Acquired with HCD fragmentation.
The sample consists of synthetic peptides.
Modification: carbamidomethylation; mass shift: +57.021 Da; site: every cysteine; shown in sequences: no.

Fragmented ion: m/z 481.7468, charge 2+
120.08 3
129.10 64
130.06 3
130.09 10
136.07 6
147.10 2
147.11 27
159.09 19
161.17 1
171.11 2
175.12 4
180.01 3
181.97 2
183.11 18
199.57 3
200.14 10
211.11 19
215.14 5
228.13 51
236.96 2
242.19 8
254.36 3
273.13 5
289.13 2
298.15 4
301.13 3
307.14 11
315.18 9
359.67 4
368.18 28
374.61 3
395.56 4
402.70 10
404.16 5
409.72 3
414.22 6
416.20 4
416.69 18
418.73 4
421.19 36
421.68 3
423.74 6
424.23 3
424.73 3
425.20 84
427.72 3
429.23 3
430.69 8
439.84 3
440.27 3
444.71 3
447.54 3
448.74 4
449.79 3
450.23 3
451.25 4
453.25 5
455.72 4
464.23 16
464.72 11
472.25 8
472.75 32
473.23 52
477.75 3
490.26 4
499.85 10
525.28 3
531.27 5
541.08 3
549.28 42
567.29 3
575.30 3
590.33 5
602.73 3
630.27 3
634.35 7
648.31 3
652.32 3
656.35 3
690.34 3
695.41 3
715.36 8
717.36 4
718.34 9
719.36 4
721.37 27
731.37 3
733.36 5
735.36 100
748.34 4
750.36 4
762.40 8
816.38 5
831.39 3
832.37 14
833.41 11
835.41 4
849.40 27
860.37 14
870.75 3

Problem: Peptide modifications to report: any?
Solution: Modifications to report: none.

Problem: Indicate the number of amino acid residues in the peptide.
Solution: A total of 7 residues.

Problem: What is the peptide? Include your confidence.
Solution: LNWKNCK 0.99

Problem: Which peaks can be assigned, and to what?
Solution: 147.11 y1; 307.14 y2; 421.19 y3; 549.28 y4; 735.36 y5; 368.18 y5++; 849.40 y6; 425.20 y6++; 228.13 b2; 414.22 b3; 656.35 b5; 816.38 b6; 129.10 y1-H2O; 130.09 y1-NH3; 289.13 y2-H2O; 404.16 y3-NH3; 531.27 y4-H2O; 359.67 y5-NH3++; 832.37 y6-NH3; 416.69 y6-NH3++; 211.11 b2-NH3; 525.28 b4-NH3; 200.14 a2; 473.23 p-NH3++; 273.13 int(NW-CO); 301.13 int(NW); 315.18 int(WK); 429.23 int(NWK); 159.09 immonium W

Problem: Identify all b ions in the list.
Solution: b2, b3, b5 and b6.

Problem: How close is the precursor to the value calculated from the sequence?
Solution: Calc. m/z 481.7475, error -1.4 ppm.

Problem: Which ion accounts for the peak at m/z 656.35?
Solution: m/z 656.35, ion b5, the first 5 residues (LNWKN), charge 1+.

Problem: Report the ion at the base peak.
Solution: The ion at m/z 735.36 is y5, corresponding to the last 5 residues (WKNCK), charge 1+.